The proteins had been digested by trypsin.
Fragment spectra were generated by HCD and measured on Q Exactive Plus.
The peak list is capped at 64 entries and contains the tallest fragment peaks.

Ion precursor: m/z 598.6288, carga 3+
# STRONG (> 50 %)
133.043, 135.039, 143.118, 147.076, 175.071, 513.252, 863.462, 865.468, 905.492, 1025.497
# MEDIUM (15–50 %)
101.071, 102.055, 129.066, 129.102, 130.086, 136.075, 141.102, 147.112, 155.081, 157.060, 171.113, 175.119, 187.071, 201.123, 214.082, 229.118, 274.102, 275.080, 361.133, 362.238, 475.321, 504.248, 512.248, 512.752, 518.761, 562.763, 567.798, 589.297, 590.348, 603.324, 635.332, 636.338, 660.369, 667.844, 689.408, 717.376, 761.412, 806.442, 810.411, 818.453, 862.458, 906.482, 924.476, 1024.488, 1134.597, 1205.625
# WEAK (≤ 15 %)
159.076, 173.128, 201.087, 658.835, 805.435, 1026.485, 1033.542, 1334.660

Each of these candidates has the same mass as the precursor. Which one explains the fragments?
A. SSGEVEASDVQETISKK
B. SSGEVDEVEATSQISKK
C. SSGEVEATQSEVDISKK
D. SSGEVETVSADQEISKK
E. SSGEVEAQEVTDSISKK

C: SSGEVEATQSEVDISKK.

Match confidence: confident, 99%
Peak labels: 101.071 (immonium Q); 102.055 (immonium E); 129.102 (y(1)-H2O); 130.086 (y(1)-NH3); 147.076 (a(2)); 147.112 (y(1)); 157.060 (b(2)-H2O); 175.071 (b(2)); 214.082 (b(3)-H2O); 274.102 (SGE internal); 361.133 (b(4)); 362.238 (y(3)); 475.321 (y(4)); 567.798 (y(10)²⁺); 590.348 (y(5)); 603.324 (y(11)²⁺); 658.835 (y(12)-H2O²⁺); 667.844 (y(12)²⁺); 689.408 (y(6)); 717.376 (y(13)²⁺); 810.411 (y(15)²⁺); 818.453 (y(7)); 905.492 (y(8)); 1033.542 (y(9)); 1134.597 (y(10)); 1205.625 (y(11)); 1334.660 (y(12))